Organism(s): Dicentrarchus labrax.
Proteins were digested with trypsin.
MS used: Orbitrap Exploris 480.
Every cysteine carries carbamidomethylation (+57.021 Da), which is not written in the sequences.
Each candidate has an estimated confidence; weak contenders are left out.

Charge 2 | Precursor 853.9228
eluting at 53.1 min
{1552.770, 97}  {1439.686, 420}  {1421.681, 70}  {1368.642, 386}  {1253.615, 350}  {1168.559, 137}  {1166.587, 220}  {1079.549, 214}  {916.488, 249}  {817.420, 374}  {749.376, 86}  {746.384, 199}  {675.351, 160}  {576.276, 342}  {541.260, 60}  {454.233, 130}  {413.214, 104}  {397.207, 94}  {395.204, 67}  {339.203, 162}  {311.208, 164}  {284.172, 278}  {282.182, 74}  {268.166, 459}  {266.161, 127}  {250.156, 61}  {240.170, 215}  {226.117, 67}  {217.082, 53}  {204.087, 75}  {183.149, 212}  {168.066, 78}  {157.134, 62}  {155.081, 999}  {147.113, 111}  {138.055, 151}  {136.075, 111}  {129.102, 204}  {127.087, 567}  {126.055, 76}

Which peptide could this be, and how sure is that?
EPVAGSSYVAAVYEHK
How sure: 0.99

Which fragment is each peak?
[(268.17, "internal-PVA"), (817.42, "y7"), (1253.62, "y11"), (576.28, "y4"), (284.17, "y2"), (916.49, "y8"), (1166.59, "y10"), (1079.55, "y9"), (129.10, "y1-H2O"), (746.38, "y6"), (675.35, "y5"), (454.23, "b5"), (266.16, "y2-H2O"), (147.11, "y1"), (136.08, "immonium Y"), (413.21, "y3"), (397.21, "b4"), (395.20, "y3-H2O"), (541.26, "b6")]